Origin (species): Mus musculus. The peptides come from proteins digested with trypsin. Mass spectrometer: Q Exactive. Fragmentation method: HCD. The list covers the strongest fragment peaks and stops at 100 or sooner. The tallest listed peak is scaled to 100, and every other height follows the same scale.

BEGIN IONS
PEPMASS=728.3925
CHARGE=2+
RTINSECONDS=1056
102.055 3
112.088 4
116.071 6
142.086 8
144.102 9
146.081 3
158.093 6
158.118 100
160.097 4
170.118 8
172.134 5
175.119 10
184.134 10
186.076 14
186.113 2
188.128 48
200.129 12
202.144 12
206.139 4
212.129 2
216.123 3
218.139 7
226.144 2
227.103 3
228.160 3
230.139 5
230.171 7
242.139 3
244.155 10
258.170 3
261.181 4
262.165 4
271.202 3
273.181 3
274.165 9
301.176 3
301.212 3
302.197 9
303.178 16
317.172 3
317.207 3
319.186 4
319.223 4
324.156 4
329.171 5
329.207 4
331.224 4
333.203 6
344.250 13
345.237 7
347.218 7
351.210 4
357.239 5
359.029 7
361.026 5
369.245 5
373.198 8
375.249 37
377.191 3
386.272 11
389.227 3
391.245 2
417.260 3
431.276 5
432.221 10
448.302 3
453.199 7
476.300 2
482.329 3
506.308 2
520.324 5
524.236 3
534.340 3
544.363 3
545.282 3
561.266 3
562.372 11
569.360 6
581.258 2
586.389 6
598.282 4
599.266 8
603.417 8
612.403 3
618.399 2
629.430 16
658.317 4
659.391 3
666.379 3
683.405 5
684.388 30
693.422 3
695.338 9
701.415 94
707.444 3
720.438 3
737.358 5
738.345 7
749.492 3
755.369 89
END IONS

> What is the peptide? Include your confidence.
{"[TMT6plex]-RLSDPPEEAGR": "near certain, 99%"}

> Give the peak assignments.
{"imm E": 102.055, "imm R-NH3": 112.088, "y(1)-NH3": 158.093, "y(1)": 175.119, "cleaved tag": 230.171, "y(3)": 303.178, "int(PPE)": 324.156, "b(1)": 386.272, "y(4)": 432.221, "int(PPEE)": 453.199, "b(2)-NH3": 482.329, "int(PPEEA)": 524.236, "y(5)": 561.266, "b(3)-NH3": 569.360, "int(PPEEAG)": 581.258, "b(3)": 586.389, "y(6)": 658.317, "b(4)-H2O": 683.405, "b(4)-NH3": 684.388, "b(4)": 701.415, "y(7)-H2O": 737.358, "y(7)-NH3": 738.345, "y(7)": 755.369}

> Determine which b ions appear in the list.
b1, b3 and b4.

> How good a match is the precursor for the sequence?
With a calculated m/z of 728.3913, the error comes to +1.6 ppm.

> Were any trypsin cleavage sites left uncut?
1, namely after R1.